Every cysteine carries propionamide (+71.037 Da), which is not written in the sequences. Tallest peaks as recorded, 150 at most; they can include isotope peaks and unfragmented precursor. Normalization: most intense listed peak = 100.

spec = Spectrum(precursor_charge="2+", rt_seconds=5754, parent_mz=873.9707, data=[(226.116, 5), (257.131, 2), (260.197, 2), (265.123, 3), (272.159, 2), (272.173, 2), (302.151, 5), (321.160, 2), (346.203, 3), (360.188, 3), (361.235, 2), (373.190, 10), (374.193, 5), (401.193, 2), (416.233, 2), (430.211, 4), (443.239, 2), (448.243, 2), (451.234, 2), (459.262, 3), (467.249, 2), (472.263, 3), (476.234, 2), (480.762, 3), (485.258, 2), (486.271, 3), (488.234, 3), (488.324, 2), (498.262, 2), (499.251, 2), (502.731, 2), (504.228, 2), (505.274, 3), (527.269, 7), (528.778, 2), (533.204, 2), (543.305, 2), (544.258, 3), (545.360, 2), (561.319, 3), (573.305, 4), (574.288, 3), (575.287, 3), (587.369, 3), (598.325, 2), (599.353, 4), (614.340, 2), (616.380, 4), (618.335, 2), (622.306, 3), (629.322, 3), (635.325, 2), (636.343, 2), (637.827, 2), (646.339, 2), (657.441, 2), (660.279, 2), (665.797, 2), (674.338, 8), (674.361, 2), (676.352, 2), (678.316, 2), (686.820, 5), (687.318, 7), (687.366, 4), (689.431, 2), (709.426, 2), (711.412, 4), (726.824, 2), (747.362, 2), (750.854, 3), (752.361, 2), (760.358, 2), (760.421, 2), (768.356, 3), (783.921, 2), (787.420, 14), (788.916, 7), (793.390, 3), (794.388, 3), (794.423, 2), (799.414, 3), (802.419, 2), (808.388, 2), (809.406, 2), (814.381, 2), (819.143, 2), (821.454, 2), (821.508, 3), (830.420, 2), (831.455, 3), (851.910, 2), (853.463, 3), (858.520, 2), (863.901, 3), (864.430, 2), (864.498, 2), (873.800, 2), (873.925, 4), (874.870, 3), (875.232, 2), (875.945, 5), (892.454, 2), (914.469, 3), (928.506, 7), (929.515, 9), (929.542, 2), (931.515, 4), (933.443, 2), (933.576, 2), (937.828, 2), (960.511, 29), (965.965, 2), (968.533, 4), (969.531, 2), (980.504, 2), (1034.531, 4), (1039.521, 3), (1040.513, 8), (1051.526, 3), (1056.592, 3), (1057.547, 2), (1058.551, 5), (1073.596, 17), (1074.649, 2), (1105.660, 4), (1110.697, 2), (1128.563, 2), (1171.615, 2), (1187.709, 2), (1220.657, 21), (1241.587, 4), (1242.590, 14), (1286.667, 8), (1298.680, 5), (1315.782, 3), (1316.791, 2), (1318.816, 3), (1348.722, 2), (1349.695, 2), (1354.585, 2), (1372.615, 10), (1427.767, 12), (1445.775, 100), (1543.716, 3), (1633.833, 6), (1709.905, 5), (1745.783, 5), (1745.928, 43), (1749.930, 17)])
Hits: {"LGMPQFLSGEAQSLLR": "90%"}
Modifications: none
Formula: C77H127N21O23S
Theoretical neutral mass: 1745.9134 Da
Error: +7.7 ppm
Explained intensity: 42%
Bonds covered: 9 of 15
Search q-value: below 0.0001
Organism: Homo sapiens
Peak annotations:
488.324 → y4
616.380 → y5
960.511 → y9
480.762 → y9^2
1073.596 → y10
1220.657 → y11
1348.722 → y12
1445.775 → y13
788.916 → y14^2
1633.833 → y15
302.151 → b3
527.269 → b5
674.338 → b6
787.420 → b7
599.353 → y5-17
1056.592 → y10-17
1427.767 → y13-18
1241.587 → b12-18
1242.590 → b12-17
646.339 → a6
373.190 → PQF internal
486.271 → PQFL internal
504.228 → MPQF internal
573.305 → PQFLS internal
374.193 → PQF internal iso1

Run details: The material is from Homo sapiens. Proteins were digested with trypsin. The data come from timsTOF Pro.